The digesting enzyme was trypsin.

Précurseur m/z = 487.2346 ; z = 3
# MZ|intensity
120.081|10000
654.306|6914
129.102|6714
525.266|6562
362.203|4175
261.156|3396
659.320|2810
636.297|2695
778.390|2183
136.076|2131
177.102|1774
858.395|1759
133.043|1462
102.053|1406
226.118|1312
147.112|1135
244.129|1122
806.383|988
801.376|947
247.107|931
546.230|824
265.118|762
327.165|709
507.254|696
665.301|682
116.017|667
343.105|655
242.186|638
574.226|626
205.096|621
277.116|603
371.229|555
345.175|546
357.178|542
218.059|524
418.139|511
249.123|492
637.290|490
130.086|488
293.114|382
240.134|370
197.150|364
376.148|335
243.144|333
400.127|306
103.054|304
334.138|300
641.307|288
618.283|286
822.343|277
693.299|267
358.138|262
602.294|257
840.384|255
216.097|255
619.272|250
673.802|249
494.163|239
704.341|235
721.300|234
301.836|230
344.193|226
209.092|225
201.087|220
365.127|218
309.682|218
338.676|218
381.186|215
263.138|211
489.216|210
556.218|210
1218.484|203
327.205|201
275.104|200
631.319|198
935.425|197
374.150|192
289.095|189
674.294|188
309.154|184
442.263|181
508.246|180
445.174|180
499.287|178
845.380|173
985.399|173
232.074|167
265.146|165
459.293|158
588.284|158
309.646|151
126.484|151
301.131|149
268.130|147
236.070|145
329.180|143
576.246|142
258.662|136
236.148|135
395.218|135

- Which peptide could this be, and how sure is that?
  LKEAC[+57.0215]GFEYTNK, probability 99%

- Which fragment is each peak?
  imm(F) = 120.081, y5 = 654.306, y1-H2O = 129.102, y4 = 525.266, y3 = 362.203, y2 = 261.156, b6 = 659.320, y5-H2O = 636.297, a7 = 778.390, imm(Y) = 136.076, int(GF-CO) = 177.102, y7 = 858.395, imm(C(cam)) = 133.043, y1 = 147.112, y2-NH3 = 244.129, b7 = 806.383, y6 = 801.376, int(YT-H2O) = 247.107, int(YT) = 265.118, y4-H2O = 507.254, b2 = 242.186, int(GF) = 205.096, int(FE) = 277.116, b3 = 371.229, y3-NH3 = 345.175, int(C[+57.0215]G) = 218.059, int(EAC[+57.0215]G) = 418.139, int(FE-CO) = 249.123, y1-NH3 = 130.086, int(EY) = 293.114, y2-H2O = 243.144, int(GFE) = 334.138, b6-H2O = 641.307, b5 = 602.294, y7-H2O = 840.384, int(TN) = 216.097, y11++ = 673.802, y3-H2O = 344.193, int(EA) = 201.087, int(C[+57.0215]GF) = 365.127, y4++ = 263.138, int(EY-H2O) = 275.104, a6 = 631.319, b8 = 935.425, int(AC[+57.0215]G) = 289.095, b4 = 442.263, int(AC[+57.0215]) = 232.074, int(KEA) = 329.180

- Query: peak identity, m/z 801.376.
  The peak at m/z 801.376 is assigned to y6, which represents the last 6 residues (FEYTNK), charge 1+.

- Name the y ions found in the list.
  y1, y2, y3, y4, y5, y6, y7 and y11.

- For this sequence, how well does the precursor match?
  Error +0.4 ppm vs. calculated m/z 487.2344.

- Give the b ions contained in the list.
  b2, b3, b4, b5, b6, b7 and b8.